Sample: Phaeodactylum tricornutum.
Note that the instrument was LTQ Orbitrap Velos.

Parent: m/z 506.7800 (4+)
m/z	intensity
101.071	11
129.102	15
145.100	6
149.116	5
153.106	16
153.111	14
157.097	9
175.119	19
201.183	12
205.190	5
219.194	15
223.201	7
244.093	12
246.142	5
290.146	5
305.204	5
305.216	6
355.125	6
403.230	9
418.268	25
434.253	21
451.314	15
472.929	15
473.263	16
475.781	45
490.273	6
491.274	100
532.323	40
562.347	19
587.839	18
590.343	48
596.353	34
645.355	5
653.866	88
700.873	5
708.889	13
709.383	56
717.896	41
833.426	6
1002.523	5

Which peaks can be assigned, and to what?
y1 = 175.12; y2 = 290.15; y3 = 403.23; y4++ = 418.27; y5++ = 475.78; y6++ = 532.32; y7++ = 596.35; y8++ = 653.87; y9++ = 717.90; b1 = 434.25; b2 = 491.27; b3 = 590.34; b5 = 833.43; y7-NH3++ = 587.84; y8-NH3++ = 645.36; y9-H2O++ = 708.89; y9-NH3++ = 709.38; b2-H2O = 473.26; a3 = 562.35; int. GV-CO = 129.10; int. GV = 157.10; int. QD = 244.09; Imm-Q = 101.07; cleaved tag = 305.22

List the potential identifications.
(+304.21)-EGVQDQLDK(+304.21)LDR, 0.99

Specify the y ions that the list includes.
y1, y2, y3, y4, y5, y6, y7, y8 and y9.

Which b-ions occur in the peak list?
b1, b2, b3 and b5.

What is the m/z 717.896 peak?
At m/z 717.896: y9++, corresponding to the last 9 residues (QDQLDKLDR), charge 2+.

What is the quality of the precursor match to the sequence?
Calculated m/z 506.7863 implies an error of -12.4 ppm.